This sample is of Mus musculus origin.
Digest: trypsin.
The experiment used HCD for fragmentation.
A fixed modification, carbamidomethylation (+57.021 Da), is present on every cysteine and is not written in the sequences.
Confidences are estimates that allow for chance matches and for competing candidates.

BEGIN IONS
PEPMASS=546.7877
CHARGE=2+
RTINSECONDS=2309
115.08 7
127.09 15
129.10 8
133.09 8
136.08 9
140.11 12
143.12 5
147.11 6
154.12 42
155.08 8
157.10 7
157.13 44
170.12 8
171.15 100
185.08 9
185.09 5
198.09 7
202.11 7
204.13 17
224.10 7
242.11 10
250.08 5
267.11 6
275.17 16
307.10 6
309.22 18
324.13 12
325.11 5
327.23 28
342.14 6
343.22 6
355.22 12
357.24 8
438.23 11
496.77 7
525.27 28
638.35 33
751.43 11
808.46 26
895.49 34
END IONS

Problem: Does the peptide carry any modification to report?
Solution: Yes, it carries carbamylation on the N-terminus.

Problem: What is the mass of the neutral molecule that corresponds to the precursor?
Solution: Mass (neutral) 1091.561 Da, computed as (m/z − 1.00728) × 2.

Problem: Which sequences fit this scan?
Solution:
1. [Carbamyl]-GPSGLLSYAGK | probable, 85%

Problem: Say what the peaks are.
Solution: y1 (147.11) | y2 (204.13) | y3 (275.17) | y4 (438.23) | y5 (525.27) | y6 (638.35) | y7 (751.43) | y8 (808.46) | y9 (895.49) | y10²⁺ (496.77) | b2 (198.09) | b4 (342.14) | y1-H2O (129.10) | b3-H2O (267.11) | b4-H2O (324.13) | internal PSG-H2O (224.10) | internal PSG (242.11) | imm Y (136.08)

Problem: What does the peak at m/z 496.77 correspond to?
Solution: What appears at m/z 496.77 is y10²⁺, namely the last 10 residues (PSGLLSYAGK), charge 2+.

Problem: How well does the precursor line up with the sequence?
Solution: Referenced to the computed m/z of 546.7878, the error is -0.3 ppm.

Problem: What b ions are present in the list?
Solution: b2 and b4.

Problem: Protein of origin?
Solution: NADH-cytochrome b5 reductase 1 (Cyb5r1, Q9DB73), residues 148 to 158.